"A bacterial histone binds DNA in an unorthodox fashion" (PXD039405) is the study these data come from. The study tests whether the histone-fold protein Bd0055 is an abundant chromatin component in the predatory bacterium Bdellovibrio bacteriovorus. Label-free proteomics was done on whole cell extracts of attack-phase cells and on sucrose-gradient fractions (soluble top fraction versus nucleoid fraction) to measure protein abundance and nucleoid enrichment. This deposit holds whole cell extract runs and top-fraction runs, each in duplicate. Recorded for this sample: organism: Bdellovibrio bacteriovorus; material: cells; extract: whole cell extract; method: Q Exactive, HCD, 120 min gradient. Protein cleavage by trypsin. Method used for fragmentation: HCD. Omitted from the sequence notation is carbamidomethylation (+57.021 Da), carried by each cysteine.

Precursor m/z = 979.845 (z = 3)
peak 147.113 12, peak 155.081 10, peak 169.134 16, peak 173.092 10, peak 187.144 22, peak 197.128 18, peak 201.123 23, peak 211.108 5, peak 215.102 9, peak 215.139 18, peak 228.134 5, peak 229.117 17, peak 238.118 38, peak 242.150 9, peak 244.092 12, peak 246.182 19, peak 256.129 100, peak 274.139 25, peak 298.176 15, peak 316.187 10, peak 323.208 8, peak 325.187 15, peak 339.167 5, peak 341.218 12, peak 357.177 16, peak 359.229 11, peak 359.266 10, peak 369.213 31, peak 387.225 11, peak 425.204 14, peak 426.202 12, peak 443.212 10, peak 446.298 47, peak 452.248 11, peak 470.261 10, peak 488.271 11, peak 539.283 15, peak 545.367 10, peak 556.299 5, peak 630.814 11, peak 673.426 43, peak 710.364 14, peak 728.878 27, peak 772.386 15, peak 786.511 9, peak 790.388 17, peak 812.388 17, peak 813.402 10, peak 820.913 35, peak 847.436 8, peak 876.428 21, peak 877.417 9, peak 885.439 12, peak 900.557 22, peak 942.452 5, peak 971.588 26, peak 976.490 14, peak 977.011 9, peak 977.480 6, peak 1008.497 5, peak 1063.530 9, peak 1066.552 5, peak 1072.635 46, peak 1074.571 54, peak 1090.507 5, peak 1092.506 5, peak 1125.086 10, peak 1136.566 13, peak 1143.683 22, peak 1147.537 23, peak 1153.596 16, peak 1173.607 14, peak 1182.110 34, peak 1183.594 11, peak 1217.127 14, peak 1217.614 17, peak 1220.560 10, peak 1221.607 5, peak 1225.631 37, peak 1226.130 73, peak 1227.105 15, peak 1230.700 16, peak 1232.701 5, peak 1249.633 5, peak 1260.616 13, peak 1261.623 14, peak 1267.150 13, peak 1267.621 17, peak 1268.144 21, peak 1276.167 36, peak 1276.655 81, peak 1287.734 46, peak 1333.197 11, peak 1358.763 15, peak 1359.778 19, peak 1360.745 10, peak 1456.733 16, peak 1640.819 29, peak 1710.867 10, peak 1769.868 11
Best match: unassigned
Measured neutral mass: 2936.513 Da